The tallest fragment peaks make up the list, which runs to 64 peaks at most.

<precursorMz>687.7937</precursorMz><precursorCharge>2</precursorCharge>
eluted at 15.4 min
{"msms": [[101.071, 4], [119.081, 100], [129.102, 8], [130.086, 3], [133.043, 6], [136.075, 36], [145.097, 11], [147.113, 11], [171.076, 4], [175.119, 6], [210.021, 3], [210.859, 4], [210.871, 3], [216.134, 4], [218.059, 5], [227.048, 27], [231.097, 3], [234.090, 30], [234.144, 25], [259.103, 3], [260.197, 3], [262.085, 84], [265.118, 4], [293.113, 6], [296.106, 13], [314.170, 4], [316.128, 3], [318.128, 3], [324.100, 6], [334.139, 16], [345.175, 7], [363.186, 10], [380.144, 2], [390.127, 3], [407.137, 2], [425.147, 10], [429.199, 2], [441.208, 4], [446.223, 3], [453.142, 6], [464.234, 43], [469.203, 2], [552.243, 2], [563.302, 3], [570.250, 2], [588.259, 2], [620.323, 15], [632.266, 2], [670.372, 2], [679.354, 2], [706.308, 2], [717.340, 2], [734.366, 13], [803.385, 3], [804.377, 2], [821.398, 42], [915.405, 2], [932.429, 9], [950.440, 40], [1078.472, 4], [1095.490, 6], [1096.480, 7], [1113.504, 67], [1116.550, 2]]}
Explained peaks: 262.085 [b2], 1113.504 [y10], 464.234 [y4], 821.398 [y8], 950.440 [y9], 136.075 [immonium Y], 234.090 [a2], 234.144 [y2], 620.323 [y6], 296.106 [int C[Carbamidomethyl]Y-CO], 734.366 [y7], 147.113 [y1], 425.147 [b3], 363.186 [y3], 932.429 [y9-H2O], 129.102 [y1-H2O], 345.175 [y3-H2O], 1096.480 [y10-NH3], 453.142 [int C[Carbamidomethyl]YE], 293.113 [int YE], 324.100 [int C[Carbamidomethyl]Y], 1095.490 [y10-H2O], 133.043 [immonium C(cam)], 265.118 [int YE-CO], 216.134 [y2-H2O], 563.302 [y5], 446.223 [y4-H2O], 231.097 [int TE], 803.385 [y8-H2O], 130.086 [y1-NH3], 259.103 [int SNG], 318.128 [int TES], 804.377 [y8-NH3], 407.137 [b3-H2O], 380.144 [int YES], 717.340 [y7-NH3]
Rank 1: TC[Carbamidomethyl]YESNGVTESK
Confidence: 99%
Precursor mass error: -3.0 ppm
Bonds covered: 10 of 11
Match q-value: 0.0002
From protein: Uncharacterized protein LOC116289639 (LOC116289639, A0A6P8HA47)
Location: 2260-2271
Measured neutral mass: 1373.573 Da
Order not fixed by the main ion series: T1-C2

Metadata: organism=Actinia fragacea. Conditions of this sample: material: nematocysts; extract: SDT buffer protein extract, trypsin digest. Protease used: trypsin. Spectra were acquired on Q Exactive HF.